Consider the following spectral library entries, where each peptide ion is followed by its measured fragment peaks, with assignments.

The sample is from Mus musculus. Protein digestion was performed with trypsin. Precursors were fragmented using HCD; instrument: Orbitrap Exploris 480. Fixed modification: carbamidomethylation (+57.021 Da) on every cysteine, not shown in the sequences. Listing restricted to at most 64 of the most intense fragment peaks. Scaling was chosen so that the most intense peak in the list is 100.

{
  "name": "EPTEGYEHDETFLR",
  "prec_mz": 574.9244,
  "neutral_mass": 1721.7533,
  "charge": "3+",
  "x": [110.071, 120.081, 129.102, 130.086, 136.076, 147.113, 155.118, 173.128, 175.119, 181.097, 183.113, 193.097, 200.139, 201.124, 203.102, 209.092, 214.155, 216.134, 218.150, 228.134, 229.118, 231.096, 234.145, 253.093, 260.197, 288.117, 288.202, 310.140, 316.127, 342.203, 347.229, 359.193, 429.234, 435.272, 457.241, 459.227, 476.272, 477.267, 496.256, 514.743, 523.749, 525.768, 536.319, 537.329, 545.304, 557.334, 633.790, 663.333, 665.364, 676.343, 689.306, 698.311, 708.404, 721.823, 748.386, 748.869, 749.356, 776.414, 780.387, 908.522, 913.473, 917.447, 1046.491, 1050.533],
  "rel_int": [97, 54, 54, 22, 44, 49, 23, 14, 51, 59, 26, 26, 100, 21, 22, 59, 15, 13, 15, 25, 58, 21, 69, 13, 22, 13, 16, 16, 13, 20, 78, 26, 16, 13, 12, 66, 19, 15, 12, 20, 15, 13, 25, 12, 22, 17, 56, 14, 40, 23, 33, 16, 16, 13, 36, 27, 19, 20, 88, 18, 28, 55, 27, 16],
  "ion": ["immonium H", "immonium F", "", "", "immonium Y", "", "", "", "y1+", "", "", "", "", "", "int TE-CO", "b2-H2O+", "", "", "", "", "", "int TE", "", "int HD", "", "int TEG", "y2+", "b3-H2O+", "", "", "", "", "", "y3+", "", "y7++", "", "", "", "y8-H2O++", "y8++", "", "y4+", "", "", "", "y10++", "", "y5+", "", "y11-H2O++", "y11++", "", "", "", "", "", "", "y6+", "", "", "y7+", "y8+", ""]
}
Estimated confidence: high

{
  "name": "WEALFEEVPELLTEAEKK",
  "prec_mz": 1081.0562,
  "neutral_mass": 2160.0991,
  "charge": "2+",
  "x": [120.081, 128.631, 129.102, 130.065, 136.075, 147.113, 159.092, 182.081, 185.128, 199.181, 215.139, 216.102, 227.102, 227.175, 243.134, 275.208, 277.118, 279.134, 288.134, 299.102, 314.172, 316.129, 340.189, 342.139, 370.138, 387.166, 390.206, 406.158, 453.271, 455.226, 459.223, 461.241, 472.256, 475.290, 477.239, 500.249, 505.229, 519.244, 534.234, 572.284, 590.282, 604.331, 619.326, 647.323, 683.367, 705.382, 731.343, 754.404, 758.341, 776.361, 818.467, 883.439, 905.402, 931.552, 1004.478, 1011.535, 1139.639, 1157.641, 1175.552, 1256.710, 1385.754, 1387.732, 1514.796, 1661.872],
  "rel_int": [15, 4, 9, 8, 5, 4, 21, 4, 4, 4, 4, 9, 5, 4, 9, 6, 9, 17, 9, 6, 6, 42, 8, 5, 9, 65, 4, 11, 5, 4, 6, 7, 9, 9, 4, 10, 5, 4, 5, 4, 8, 7, 5, 5, 5, 13, 4, 5, 4, 5, 10, 8, 6, 8, 4, 6, 5, 100, 4, 20, 18, 4, 19, 16],
  "ion": ["immonium F", "", "y1-H2O+", "", "", "y1+", "immonium W", "", "int AL", "int LL-CO", "int LT", "", "int PE", "int LL", "int EL", "y2+", "int FE", "", "a2+", "", "int EAL", "b2+", "int PEL", "", "", "b3+", "", "int FEE", "int PELL", "", "", "int EALF", "a4+", "y4+", "", "b4+", "int FEEV", "int LFEE", "", "", "", "y5+", "a5+", "b5+", "", "y6+", "", "", "b6-H2O+", "b6+", "y7+", "", "b7+", "y8+", "b8+", "", "y10-H2O+", "y10+", "", "y11+", "y12+", "", "y13+", "y14+"]
}
Estimated confidence: high

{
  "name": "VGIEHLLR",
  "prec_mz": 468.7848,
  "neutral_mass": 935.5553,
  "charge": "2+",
  "x": [110.071, 120.081, 129.102, 130.086, 136.076, 141.102, 143.118, 147.113, 156.077, 157.096, 158.092, 169.097, 171.112, 173.128, 175.119, 201.069, 209.103, 229.064, 232.140, 244.165, 246.090, 249.097, 251.150, 267.109, 269.676, 272.105, 288.203, 317.128, 325.192, 326.145, 334.197, 344.155, 361.183, 380.194, 385.188, 390.740, 400.723, 401.286, 419.251, 432.723, 486.208, 491.230, 508.250, 517.272, 538.345, 549.315, 550.303, 555.230, 573.241, 588.309, 621.335, 632.351, 649.376, 654.300, 667.388, 672.306, 692.372, 703.388, 735.377, 767.385, 780.474, 789.391, 806.415, 837.493],
  "rel_int": [35, 100, 37, 11, 22, 18, 35, 18, 9, 13, 19, 12, 11, 16, 58, 15, 13, 11, 26, 14, 31, 8, 10, 9, 28, 12, 23, 18, 18, 8, 15, 11, 27, 9, 11, 13, 7, 30, 48, 9, 7, 7, 60, 48, 71, 8, 9, 17, 12, 32, 36, 12, 14, 13, 89, 14, 54, 20, 17, 12, 17, 9, 38, 67],
  "ion": ["immonium H", "", "a2+", "", "", "", "", "", "", "b2+", "y1-NH3+", "", "", "", "y1+", "", "", "", "", "", "", "", "", "", "y4++", "", "y2+", "", "", "", "y5++", "", "", "int IEH", "", "y6++", "", "y3+", "y7++", "", "", "", "", "", "y4+", "", "", "", "", "", "", "", "", "", "y5+", "", "", "", "", "", "y6+", "", "", "y7+"]
}
Estimated confidence: high

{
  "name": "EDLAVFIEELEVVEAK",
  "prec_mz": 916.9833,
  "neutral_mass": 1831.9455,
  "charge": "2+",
  "x": [120.081, 129.102, 130.086, 136.075, 147.112, 157.134, 159.092, 171.113, 173.129, 185.128, 201.124, 218.150, 227.065, 227.792, 229.118, 233.164, 243.134, 244.165, 245.076, 283.143, 300.155, 312.155, 318.181, 329.187, 340.150, 342.202, 344.148, 347.192, 358.160, 367.198, 372.178, 383.191, 399.224, 401.204, 411.187, 415.180, 429.198, 446.261, 466.269, 500.272, 501.218, 510.253, 519.241, 528.266, 542.231, 545.330, 600.289, 614.305, 632.331, 674.375, 675.352, 699.354, 713.371, 761.369, 762.396, 787.443, 860.447, 861.439, 959.508, 1045.539, 1158.621, 1305.693, 1404.776, 1405.761],
  "rel_int": [58, 21, 13, 24, 33, 11, 34, 13, 12, 18, 21, 24, 18, 12, 21, 11, 11, 17, 82, 10, 37, 25, 10, 15, 57, 10, 10, 20, 100, 15, 20, 12, 13, 11, 43, 14, 76, 42, 17, 13, 11, 10, 15, 29, 20, 30, 18, 14, 12, 18, 13, 11, 11, 21, 12, 17, 21, 13, 11, 53, 43, 71, 18, 20],
  "ion": ["immonium F", "y1-H2O+", "y1-NH3+", "", "y1+", "int LA-CO", "", "int AV", "", "int LA", "y2-NH3+", "y2+", "b2-H2O+", "", "int DL", "", "int IE", "", "b2+", "", "int DLA", "", "int AVF", "", "b3-H2O+", "int LEV", "", "y3+", "b3+", "", "int IEE", "", "int DLAV", "a4+", "b4-H2O+", "", "b4+", "y4+", "", "a5+", "int EELE", "b5-H2O+", "int FIEE", "b5+", "", "y5+", "", "", "", "y6+", "", "", "", "", "", "", "", "", "", "y9+", "y10+", "y11+", "", ""]
}
Estimated confidence: high

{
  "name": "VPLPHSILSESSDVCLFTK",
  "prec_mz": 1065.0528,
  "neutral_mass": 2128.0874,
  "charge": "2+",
  "x": [110.071, 120.081, 129.102, 133.043, 147.113, 166.061, 169.133, 175.119, 197.128, 207.124, 211.144, 235.119, 248.160, 267.108, 274.120, 292.201, 310.210, 322.151, 395.228, 407.260, 417.222, 435.236, 445.258, 508.312, 516.334, 544.322, 548.318, 613.347, 631.358, 632.320, 668.340, 672.838, 681.847, 726.440, 731.384, 744.444, 766.393, 767.409, 857.528, 861.923, 866.912, 867.419, 901.442, 901.940, 910.449, 910.948, 969.472, 1015.500, 1047.513, 1048.494, 1053.483, 1056.073, 1056.516, 1073.597, 1152.571, 1185.551, 1272.583, 1362.693, 1385.661, 1425.678, 1461.769, 1498.741, 1585.788, 1819.887],
  "rel_int": [27, 21, 26, 22, 25, 20, 34, 12, 53, 23, 14, 99, 51, 11, 13, 17, 14, 22, 52, 11, 20, 17, 11, 28, 14, 18, 26, 11, 13, 12, 45, 14, 51, 14, 13, 19, 14, 33, 21, 19, 11, 21, 24, 29, 82, 100, 14, 15, 15, 11, 15, 13, 43, 12, 13, 16, 54, 26, 50, 11, 18, 24, 46, 12],
  "ion": ["immonium H", "immonium F", "y1-H2O+", "immonium C(cam)", "y1+", "", "a2+", "", "b2+", "int PH-CO", "int PL", "int PH", "y2+", "", "int CL", "b3-H2O+", "b3+", "int PHS", "y3+", "b4+", "", "int LPHS", "int PLPH", "y4+", "", "b5+", "int PHSIL", "b6-H2O+", "b6+", "", "y5+", "b13-H2O++", "b13++", "b7-H2O+", "b14++", "b7+", "", "y6+", "b8+", "y15++", "", "", "y16-H2O++", "y16-NH3++", "y16++", "y16++ iso1", "y8+", "y18++", "", "", "", "", "y9+", "b10+", "", "y10+", "y11+", "b13+", "y12+", "", "b14+", "y13+", "y14+", "y16+"]
}
Estimated confidence: high